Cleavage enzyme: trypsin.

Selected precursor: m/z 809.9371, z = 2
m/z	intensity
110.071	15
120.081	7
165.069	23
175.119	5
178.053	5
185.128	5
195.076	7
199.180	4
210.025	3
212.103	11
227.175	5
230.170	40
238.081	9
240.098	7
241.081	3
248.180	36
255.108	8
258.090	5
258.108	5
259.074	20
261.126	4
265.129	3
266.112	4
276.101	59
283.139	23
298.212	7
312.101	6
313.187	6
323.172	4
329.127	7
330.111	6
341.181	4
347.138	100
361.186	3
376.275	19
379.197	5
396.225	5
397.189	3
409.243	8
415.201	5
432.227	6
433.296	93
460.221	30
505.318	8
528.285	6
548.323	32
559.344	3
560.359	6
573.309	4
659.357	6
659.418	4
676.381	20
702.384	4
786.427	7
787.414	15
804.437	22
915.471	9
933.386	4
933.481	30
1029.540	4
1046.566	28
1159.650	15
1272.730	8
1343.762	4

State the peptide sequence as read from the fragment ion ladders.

The precursor at m/z 809.9371, charge 2+, has a neutral mass of 1617.860 Da.

Beginning at water plus a proton (19.018), read the y ions from the C-terminus:
y1 376.275: +357.257 = K(+229.16)
y2 433.296: +57.021 = G
y3 548.323: +115.027 = D
y4 676.381: +128.058 = Q
y5 804.437: +128.056 = Q
y6 933.481: +129.044 = E
y7 1046.566: +113.085 = L/I
y8 1159.650: +113.084 = L/I
y9 1272.730: +113.080 = L/I
y10 1343.762: +71.032 = A
From the final y ion to the full peptide (MH+): 275.10 = a gap, perhaps M(+15.99) + Q

In the b series, reading runs from the N-terminus and begins at a proton (1.007):
b2 276.101: +275.094 = a gap, perhaps M(+15.99) + Q
b3 347.138: +71.037 = A
b4 460.221: +113.083 = L/I
b5 573.309: +113.088 = L/I

Sequence with mass gaps: (275.094 Da)ALLLEQQDGK[TMT6plex]. Leu and Ile weigh the same, so both are written L.

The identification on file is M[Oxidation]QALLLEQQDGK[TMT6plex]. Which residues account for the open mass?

M[Oxidation]Q weighs 275.094, for the gap of 275.094.
Total: 1617.860 Da calculated, 1617.860 Da from the precursor.

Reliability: 99%
Assigned peaks:
ion	m/z
int(AL)	185.128
int(LL-CO)	199.180
b2-CH4SO	212.103
int(LL)	227.175
intact tag	230.170
int(EQ-H2O)	240.098
b2-H2O	258.090
int(EQ)	258.108
b2-NH3	259.074
b2	276.101
b3-CH4SO	283.139
int(ALL)	298.212
int(QAL)	313.187
b3-H2O	329.127
b3-NH3	330.111
b3	347.138
y1	376.275
b4-CH4SO	396.225
a4	432.227
y2	433.296
b4	460.221
y3	548.323
b5	573.309
y4-NH3	659.357
y4	676.381
y5-H2O	786.427
y5-NH3	787.414
y5	804.437
y6-H2O	915.471
y6	933.481
y7-NH3	1029.540
y7	1046.566
y8	1159.650
y9	1272.730
y10	1343.762